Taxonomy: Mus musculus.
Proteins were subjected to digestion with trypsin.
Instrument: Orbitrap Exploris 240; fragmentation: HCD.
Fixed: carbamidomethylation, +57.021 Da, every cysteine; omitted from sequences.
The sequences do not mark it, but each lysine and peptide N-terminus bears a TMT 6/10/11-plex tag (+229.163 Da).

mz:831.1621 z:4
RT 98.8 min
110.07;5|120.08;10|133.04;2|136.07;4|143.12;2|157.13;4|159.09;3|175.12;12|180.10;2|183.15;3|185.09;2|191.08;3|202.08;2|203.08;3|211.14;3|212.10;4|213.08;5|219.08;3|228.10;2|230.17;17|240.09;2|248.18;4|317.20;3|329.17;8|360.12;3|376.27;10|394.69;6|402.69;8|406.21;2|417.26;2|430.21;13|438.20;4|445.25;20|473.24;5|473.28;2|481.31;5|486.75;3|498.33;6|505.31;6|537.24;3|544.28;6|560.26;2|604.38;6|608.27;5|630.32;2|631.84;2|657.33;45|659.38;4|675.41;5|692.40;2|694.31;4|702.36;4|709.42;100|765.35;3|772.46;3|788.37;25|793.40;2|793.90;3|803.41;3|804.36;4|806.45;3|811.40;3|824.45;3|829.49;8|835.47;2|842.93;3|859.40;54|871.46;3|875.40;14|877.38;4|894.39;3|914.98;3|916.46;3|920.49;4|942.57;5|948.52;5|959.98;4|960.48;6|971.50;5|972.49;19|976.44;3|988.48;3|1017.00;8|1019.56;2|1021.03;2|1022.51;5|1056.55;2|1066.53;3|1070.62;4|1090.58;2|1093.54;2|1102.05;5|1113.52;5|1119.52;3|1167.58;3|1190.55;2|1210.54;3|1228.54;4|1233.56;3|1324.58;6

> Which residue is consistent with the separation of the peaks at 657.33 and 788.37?
That is a gap of 131.04, so it matches methionine (M) (residue mass 131.04).

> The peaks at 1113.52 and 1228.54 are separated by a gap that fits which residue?
Subtraction gives 115.02, which matches the residue mass of aspartate (D) (115.03).

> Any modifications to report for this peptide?
Yes. Mods: oxidation on M8.

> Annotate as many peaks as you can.
y1 175.12 | y4 498.33 | y6 709.42 | y7 824.45 | y9 1113.52 | y10 1228.54 | y11²⁺ 793.40 | y12²⁺ 842.93 | y13²⁺ 916.46 | y14²⁺ 959.98 | y15²⁺ 1017.00 | y16²⁺ 1066.53 | y17²⁺ 1102.05 | b1 317.20 | b2 445.25 | b4 657.33 | b5 788.37 | b6 859.40 | b7 972.49 | b8 1119.52 | b9 1190.55 | y4-NH3 481.31 | y6-NH3 692.40 | y10-H2O 1210.54 | y17-NH3²⁺ 1093.54 | a2 417.26 | internal PL-CO 183.15 | internal PD-CO 185.09 | internal M(ox)A-CO 191.08 | internal NS 202.08 | internal MA 203.08 | internal PL 211.14 | internal PN 212.10 | internal PD 213.08 | internal M(ox)A 219.08 | internal KD 473.28 | imm. F 120.08 | imm. C(cam) 133.04 | cleaved tag 230.17 | y11²⁺+i 793.90 | y14²⁺+i 960.48

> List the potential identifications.
SQPDMAIM(ox)AVNSFVKDCEDPNPLIR
ID confidence: 98%